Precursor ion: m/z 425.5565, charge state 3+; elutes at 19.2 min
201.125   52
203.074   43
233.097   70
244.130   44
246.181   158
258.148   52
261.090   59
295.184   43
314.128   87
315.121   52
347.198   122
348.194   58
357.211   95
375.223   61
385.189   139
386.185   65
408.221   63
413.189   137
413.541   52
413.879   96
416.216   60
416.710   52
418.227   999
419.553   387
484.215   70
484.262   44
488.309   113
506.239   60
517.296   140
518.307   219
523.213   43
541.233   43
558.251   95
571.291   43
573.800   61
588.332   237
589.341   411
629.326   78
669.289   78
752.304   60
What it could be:
1. QADKDQTIEVK | 0.99
Error: -2.9 ppm | Measured neutral mass: 1273.648 Da
Ion assignments:
201.125   52 unknown
203.074   43 unknown
233.097   70 unknown
244.130   44 unknown
246.181   158 y2
258.148   52 unknown
261.090   59 unknown
295.184   43 y5++
314.128   87 unknown
315.121   52 unknown
347.198   122 unknown
348.194   58 unknown
357.211   95 y3-H2O
375.223   61 y3
385.189   139 unknown
386.185   65 unknown
408.221   63 unknown
413.189   137 unknown
413.541   52 unknown
413.879   96 unknown
416.216   60 unknown
416.710   52 unknown
418.227   999 unknown
419.553   387 precursor-H2O+++
484.215   70 unknown
484.262   44 unknown
488.309   113 y4
506.239   60 b9-H2O++
517.296   140 unknown
518.307   219 unknown
523.213   43 unknown
541.233   43 b5-NH3
558.251   95 b5
571.291   43 unknown
573.800   61 y10++
588.332   237 unknown
589.341   411 unknown
629.326   78 unknown
669.289   78 b6-NH3
752.304   60 unknown

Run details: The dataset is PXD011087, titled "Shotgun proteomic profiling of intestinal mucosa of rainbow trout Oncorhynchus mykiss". Taxon: Oncorhynchus mykiss. Sample conditions: material: posterior intestinal mucosa; treatment: Yersinia ruckeri biotype 2 (A7959-11) bath exposure; time: 3 days post exposure; extract: FASP tryptic digest. Protease: trypsin. The peptides were measured on TripleTOF 5600.